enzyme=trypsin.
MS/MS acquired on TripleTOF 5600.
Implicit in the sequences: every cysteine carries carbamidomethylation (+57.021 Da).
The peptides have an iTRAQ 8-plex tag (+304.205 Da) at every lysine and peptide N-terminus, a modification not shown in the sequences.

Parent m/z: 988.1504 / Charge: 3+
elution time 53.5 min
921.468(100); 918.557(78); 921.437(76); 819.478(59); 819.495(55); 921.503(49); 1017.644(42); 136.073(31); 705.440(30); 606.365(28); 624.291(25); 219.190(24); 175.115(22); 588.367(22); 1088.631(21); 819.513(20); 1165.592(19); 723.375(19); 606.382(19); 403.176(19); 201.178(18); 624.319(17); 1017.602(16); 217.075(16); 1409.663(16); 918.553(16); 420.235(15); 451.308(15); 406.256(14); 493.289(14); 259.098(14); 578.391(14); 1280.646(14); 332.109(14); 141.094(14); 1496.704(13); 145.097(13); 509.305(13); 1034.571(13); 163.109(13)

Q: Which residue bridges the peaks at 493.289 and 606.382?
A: Observed 113.093, residue mass 113.084, matched to leucine or isoleucine (L/I).

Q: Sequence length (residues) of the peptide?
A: Residue count: 25.

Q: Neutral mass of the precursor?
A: The value is 2961.429 Da, the product of (m/z − 1.00728) and 3.

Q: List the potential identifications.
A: TSLVNVVATGGYSEDMIPTVGFNMR, probability 99%

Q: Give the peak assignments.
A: 136.073 Imm-Y, 332.109 SED internal, 403.176 y3-NH3, 406.256 b1, 493.289 b2, 578.391 a3, 588.367 b3-H2O, 606.382 b3, 624.291 y5, 705.440 b4, 723.375 y6, 819.495 b5, 918.557 b6, 921.468 y8, 1017.644 b7, 1034.571 y9, 1165.592 y10, 1280.646 y11, 1409.663 y12, 1496.704 y13

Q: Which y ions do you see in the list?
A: y5, y6, y8, y9, y10, y11, y12 and y13.

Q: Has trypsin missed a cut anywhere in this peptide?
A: Count: 0.

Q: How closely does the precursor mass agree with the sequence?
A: Theoretical m/z 988.1700; mass error -19.9 ppm.